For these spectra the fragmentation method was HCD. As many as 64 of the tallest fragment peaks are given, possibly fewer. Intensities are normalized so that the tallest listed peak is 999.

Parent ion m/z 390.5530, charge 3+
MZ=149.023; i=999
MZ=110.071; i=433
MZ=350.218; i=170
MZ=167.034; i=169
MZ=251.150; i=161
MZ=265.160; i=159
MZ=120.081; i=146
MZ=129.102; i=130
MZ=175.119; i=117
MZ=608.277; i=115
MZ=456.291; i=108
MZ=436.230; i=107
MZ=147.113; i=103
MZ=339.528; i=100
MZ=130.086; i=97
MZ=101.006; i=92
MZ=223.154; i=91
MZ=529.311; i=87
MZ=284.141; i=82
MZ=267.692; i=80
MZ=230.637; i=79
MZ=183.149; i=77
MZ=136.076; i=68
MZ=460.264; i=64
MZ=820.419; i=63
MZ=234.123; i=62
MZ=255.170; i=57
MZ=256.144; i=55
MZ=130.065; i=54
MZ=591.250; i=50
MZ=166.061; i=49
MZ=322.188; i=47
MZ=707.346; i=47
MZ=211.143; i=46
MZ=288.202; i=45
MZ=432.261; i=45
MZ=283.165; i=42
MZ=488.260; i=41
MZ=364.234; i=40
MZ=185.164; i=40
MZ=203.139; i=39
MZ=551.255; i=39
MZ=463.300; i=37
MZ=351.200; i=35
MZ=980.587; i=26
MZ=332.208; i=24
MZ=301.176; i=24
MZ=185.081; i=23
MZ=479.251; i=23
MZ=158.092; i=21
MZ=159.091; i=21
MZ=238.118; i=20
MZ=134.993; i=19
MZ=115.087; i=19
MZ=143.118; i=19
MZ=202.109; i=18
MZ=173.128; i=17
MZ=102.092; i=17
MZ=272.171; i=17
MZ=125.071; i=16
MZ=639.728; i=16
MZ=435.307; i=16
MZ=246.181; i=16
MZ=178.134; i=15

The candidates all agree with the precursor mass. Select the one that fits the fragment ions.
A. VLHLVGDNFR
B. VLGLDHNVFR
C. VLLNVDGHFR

A: VLHLVGDNFR. Counting the matched b and y ions gives 9 for A, 3 for B and 3 for C.

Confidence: 99%
Fragment annotation: immonium H = 110.071 | b3 = 350.218 | immonium F = 120.081 | y1 = 175.119 | y5 = 608.277 | y3 = 436.230 | y5-NH3 = 591.250 | y2 = 322.188 | y6 = 707.346 | internal LHL = 364.234 | a2 = 185.164 | y4 = 551.255 | b4 = 463.300 | b3-H2O = 332.208 | y8^2 = 479.251 | y1-NH3 = 158.092 | a4 = 435.307